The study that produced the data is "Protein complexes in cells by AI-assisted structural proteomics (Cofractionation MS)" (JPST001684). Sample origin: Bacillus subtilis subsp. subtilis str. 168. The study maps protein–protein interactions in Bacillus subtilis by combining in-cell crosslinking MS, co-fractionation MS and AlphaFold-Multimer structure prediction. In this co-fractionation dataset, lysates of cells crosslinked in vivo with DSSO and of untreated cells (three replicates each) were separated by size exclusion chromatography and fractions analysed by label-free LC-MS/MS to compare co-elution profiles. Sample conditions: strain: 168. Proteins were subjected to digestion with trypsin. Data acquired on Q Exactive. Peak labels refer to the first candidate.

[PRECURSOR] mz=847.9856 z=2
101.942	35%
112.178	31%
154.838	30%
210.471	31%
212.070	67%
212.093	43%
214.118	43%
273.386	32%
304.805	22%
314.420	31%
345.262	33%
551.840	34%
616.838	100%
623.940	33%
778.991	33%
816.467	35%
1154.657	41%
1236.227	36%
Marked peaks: 1154.657 = y11 | 214.118 = b2 +VN
Sequence: VNITIHTAKPGM[Oxidation]VIGK, 0.60; alternatively something unlisted, 0.40